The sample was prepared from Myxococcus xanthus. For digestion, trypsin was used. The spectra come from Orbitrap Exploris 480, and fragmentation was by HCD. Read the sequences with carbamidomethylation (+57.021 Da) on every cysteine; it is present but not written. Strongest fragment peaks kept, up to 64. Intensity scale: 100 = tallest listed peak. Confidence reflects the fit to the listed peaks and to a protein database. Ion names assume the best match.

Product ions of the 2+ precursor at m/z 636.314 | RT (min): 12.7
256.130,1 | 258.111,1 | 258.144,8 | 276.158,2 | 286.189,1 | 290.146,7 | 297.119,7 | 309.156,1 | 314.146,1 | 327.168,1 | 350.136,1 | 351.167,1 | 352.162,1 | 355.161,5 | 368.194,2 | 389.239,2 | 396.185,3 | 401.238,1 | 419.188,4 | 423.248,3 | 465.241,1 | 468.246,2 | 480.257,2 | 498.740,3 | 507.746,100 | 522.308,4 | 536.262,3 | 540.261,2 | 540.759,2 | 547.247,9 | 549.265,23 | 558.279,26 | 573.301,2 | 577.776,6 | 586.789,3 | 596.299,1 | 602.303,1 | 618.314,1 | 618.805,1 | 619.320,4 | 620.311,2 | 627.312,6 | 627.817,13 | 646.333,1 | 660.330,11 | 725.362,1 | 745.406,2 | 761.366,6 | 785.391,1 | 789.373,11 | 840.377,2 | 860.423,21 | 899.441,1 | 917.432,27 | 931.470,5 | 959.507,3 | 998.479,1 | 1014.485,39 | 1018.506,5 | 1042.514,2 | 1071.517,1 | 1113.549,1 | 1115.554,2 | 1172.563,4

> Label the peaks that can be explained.
256.13 -> int. GTP; 258.11 -> int. QE; 258.14 -> b3; 290.15 -> y2; 327.17 -> int. TPGA; 355.16 -> int. PGAE; 419.19 -> y3; 465.24 -> b6-H2O; 468.25 -> int. PGAEL; 498.74 -> y9-H2O^2; 507.75 -> y9^2; 547.25 -> y4; 549.27 -> y10-H2O^2; 577.78 -> y11-H2O^2; 627.31 -> precursor-H2O^2; 660.33 -> y5; 789.37 -> y6; 917.43 -> y8; 1014.49 -> y9; 1172.56 -> y11

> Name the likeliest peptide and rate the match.
VGTPGAELQEDR
Chance of being right: 99%
Runners-up: none found

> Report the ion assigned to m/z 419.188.
The m/z 419.188 peak is y3, meaning the last 3 residues (EDR), charge 1+.